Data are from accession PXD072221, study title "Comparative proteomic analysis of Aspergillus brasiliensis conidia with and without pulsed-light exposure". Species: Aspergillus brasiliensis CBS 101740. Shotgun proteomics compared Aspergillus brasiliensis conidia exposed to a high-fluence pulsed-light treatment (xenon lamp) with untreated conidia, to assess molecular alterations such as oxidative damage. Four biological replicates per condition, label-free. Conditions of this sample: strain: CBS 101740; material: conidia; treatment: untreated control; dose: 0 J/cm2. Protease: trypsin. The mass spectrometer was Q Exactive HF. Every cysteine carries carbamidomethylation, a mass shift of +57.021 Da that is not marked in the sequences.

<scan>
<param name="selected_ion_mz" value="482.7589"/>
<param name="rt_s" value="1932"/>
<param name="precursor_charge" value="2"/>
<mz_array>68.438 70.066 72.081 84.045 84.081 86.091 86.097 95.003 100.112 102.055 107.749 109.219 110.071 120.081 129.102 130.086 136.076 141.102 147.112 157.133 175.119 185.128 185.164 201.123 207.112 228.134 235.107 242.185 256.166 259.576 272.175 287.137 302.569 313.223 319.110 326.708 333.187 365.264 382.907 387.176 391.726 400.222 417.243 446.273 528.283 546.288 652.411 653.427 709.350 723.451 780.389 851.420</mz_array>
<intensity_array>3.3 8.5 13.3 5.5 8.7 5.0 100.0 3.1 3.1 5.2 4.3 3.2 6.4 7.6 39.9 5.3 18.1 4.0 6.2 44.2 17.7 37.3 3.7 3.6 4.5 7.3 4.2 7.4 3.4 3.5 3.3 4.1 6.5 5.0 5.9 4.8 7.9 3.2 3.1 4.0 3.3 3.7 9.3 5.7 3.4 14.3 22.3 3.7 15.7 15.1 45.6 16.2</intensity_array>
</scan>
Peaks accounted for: imm L/I (86.097) | y6 (780.389) | a2 (157.133) | b2 (185.128) | imm Y (136.076) | y1 (175.119) | y7 (851.420) | y5 (709.350) | y4 (546.288) | y3 (417.243) | imm E-H2O (84.045) | imm E (102.055) | AY-CO internal (207.112) | AY internal (235.107) | y2-NH3 (287.137) | y3-NH3 (400.222) | b3 (256.166) | y4-H2O (528.283)
Shortlist:
1. LAAYELER 99%
Mods: none; Elemental formula: C43H69N11O14; Calculated monoisotopic mass: 963.5025 Da; Error: +0.7 ppm; Cleavages seen: 6 of 7; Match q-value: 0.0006; Protein match: J domain-containing protein (ASPBRDRAFT_78409, A0A1L9U7T2); Taxon: Aspergillus brasiliensis; Neutral mass: 963.503 Da; Order not fixed by the main ion series: L6-E7